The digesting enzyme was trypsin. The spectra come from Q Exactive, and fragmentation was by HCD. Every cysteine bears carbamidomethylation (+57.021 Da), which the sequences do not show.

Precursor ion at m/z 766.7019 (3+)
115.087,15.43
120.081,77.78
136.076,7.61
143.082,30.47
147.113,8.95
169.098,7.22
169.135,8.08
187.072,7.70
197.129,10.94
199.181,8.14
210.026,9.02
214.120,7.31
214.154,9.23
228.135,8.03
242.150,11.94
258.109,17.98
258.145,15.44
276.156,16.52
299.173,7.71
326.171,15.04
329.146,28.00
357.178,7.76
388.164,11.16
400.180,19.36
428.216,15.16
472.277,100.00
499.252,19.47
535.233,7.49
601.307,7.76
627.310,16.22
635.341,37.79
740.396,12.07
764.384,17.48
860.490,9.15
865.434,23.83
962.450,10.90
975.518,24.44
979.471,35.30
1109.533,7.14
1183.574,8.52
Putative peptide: AAADAVQIFGGNGFNTEYPVEK - 90%
Chemical formula: C103H152N26O34 | Theoretical neutral mass: 2297.0964 Da | Cleavages seen: 15 of 21 | Order not fixed by the main ion series: F9-N12, G13-F14, P19-V20
Assignments:
115.087,15.43 a2
120.081,77.78 imm. F
136.076,7.61 imm. Y
143.082,30.47 b2
147.113,8.95 y1
169.098,7.22 ?
169.135,8.08 int. PV-CO
187.072,7.70 int. AD
197.129,10.94 int. PV
199.181,8.14 ?
210.026,9.02 ?
214.120,7.31 b3
214.154,9.23 int. QI-CO
228.135,8.03 int. VQ
242.150,11.94 int. QI
258.109,17.98 int. AAD
258.145,15.44 y2-H2O
276.156,16.52 y2
299.173,7.71 int. AVQ
326.171,15.04 int. PVE
329.146,28.00 b4
357.178,7.76 int. ADAV
388.164,11.16 ?
400.180,19.36 b5
428.216,15.16 ?
472.277,100.00 y4
499.252,19.47 b6
535.233,7.49 ?
601.307,7.76 ?
627.310,16.22 b7
635.341,37.79 y5
740.396,12.07 b8
764.384,17.48 y6
860.490,9.15 ?
865.434,23.83 y7
962.450,10.90 y8-NH3
975.518,24.44 ?
979.471,35.30 y8
1109.533,7.14 ?
1183.574,8.52 y10